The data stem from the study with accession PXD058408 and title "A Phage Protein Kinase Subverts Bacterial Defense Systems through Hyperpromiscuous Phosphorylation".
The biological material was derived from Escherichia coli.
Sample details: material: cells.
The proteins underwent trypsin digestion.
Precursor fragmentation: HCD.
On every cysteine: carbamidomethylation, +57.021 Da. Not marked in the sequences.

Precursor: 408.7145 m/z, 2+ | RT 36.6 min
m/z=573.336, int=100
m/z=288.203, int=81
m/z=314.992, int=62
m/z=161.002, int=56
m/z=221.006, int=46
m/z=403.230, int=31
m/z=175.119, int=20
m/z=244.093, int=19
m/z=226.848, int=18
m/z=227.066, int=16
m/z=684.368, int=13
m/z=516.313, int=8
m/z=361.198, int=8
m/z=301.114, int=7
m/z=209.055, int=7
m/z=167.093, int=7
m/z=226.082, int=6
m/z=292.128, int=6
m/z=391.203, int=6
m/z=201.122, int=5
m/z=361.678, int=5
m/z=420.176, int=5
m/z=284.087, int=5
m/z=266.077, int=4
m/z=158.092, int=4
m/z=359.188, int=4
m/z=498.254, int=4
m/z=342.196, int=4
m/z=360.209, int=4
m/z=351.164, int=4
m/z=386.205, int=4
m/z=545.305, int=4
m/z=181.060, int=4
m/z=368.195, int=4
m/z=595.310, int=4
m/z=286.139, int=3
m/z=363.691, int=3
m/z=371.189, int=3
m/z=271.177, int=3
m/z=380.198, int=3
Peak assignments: 158.092 y1-NH3, 175.119 y1, 226.082 b2-H2O, 227.066 b2-NH3, 244.093 b2, 271.177 y2-NH3, 284.087 b3-NH3, 286.139 internal-GID, 288.203 y2, 301.114 b3, 342.196 y6-H2O++, 386.205 y3-NH3, 403.230 y3, 516.313 y4, 573.336 y5, 684.368 y6-NH3
Plausible peptides:
  DQGIDLR, confident
Mods: none
Calculated mass: 815.4137 Da
Precursor error: +0.9 ppm
Intensity explained: 54%
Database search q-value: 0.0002
Protein: Chaperone protein DnaK (dnaK, P0A6Z0)
Residues the ladder does not order: D1-Q2